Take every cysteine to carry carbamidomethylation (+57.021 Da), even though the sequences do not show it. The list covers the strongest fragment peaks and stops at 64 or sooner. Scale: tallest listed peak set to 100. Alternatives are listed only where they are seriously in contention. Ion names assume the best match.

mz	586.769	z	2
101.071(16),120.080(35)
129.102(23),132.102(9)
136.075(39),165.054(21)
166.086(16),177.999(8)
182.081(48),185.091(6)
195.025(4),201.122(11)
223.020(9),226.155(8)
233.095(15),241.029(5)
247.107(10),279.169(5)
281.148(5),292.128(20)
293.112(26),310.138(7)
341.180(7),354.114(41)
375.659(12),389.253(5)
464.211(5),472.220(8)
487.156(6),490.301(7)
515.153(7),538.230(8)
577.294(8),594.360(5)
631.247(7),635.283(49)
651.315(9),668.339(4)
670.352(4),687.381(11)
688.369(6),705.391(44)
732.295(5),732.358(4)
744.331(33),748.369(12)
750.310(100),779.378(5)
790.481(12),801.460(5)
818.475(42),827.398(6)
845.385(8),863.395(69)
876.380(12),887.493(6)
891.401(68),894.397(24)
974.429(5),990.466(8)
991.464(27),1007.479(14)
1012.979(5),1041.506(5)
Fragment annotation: 182.081 is y1+; 310.138 is y2+; 341.180 is b3+; 472.220 is b4+; 635.283 is b5+; 750.310 is b6+; 375.659 is b6++; 863.395 is b7+; 292.128 is y2-H2O+; 293.112 is y2-NH3+; 732.295 is b6-H2O+; 845.385 is b7-H2O+; 974.429 is b8-NH3+; 185.091 is a2+; 538.230 is int KMYD; 748.369 is int PKMYDL; 101.071 is Imm-Q; 136.075 is Imm-Y
Sequence: DPKMYDLQY
How sure: secure
Competing matches: -
Monoisotopic mass: 1171.5220 Da
Intensity explained: 41%
Bond coverage: 6 of 8
Protein: E3 SUMO-protein ligase CBX4 (CBX4, O00257)
Protein positions: 165-173
Observed mass: 1171.523 Da
Stretches of unproven order: D1-K3
Probably mixed in: M(+15.99)PRDDIFVY (2+), giving 281.148 is y2+; 631.247 is b5+; 744.331 is b6+; 891.401 is b7+; 990.466 is b8+

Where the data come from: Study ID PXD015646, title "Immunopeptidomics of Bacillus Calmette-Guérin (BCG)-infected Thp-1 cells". Experimental condition: organism: Homo sapiens infected with Mycobacterium bovis BCG; strain: THP-1; material: macrophage-like cells (PMA-differentiated); treatment: infection with BCG-GFP; extract: HLA class I-bound peptides (W6/32 immunoprecipitation); fraction: pooled odd HPLC fractions. A protease was not used on the sample before the peptides were measured. The instrument used was Orbitrap Fusion Lumos.